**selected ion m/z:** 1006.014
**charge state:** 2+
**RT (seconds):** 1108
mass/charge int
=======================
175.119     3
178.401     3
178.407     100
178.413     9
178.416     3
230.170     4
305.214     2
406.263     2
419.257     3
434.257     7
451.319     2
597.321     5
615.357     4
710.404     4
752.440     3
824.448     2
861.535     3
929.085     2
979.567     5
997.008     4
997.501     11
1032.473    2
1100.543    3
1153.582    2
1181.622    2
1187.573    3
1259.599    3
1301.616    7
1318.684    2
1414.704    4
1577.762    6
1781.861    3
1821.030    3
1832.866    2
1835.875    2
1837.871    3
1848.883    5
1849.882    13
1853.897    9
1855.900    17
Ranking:
1) (tmtpro)-EYLNSGNANEAVNGVR: 99%
Modified residues: a TMTpro tag on the N-terminus
Chemical formula: C78[13C]7H136N24[15N]2O30
Calculated monoisotopic mass: 2010.0091 Da
Share of listed intensity explained: 25%
Taxon: Homo sapiens
Order not shown by the fragments: G6-A8, N9-E10, A11-V15
Peak annotations: y1 (175.119) | intact tag (305.214) | a1 (406.263) | b1 (434.257) | b2 (597.321) | y6 (615.357) | b3 (710.404) | b4 (824.448) | precursor-18^2+ (997.008) | precursor-17^2+ (997.501) | y11 (1100.543) | b8 (1153.582) | y12 (1187.573) | y13 (1301.616) | y14 (1414.704) | y15 (1577.762)

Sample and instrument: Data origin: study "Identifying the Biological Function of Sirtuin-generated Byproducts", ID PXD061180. Source species: Homo sapiens. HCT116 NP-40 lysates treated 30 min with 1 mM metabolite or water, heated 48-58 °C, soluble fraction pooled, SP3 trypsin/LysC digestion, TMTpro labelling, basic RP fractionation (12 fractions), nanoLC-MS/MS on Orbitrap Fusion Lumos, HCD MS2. Sample details: strain: HCT116; material: cell lysate; extract: soluble fraction after 48-58 °C heat gradient; multiplexed treatments: water control, O-acetyl-ADP-ribose, ADP-ribose, nicotinamide, NAD, AMP (1 mM each). The proteins underwent trypsin digestion. Which instrument and fragmentation? Orbitrap Fusion Lumos and HCD.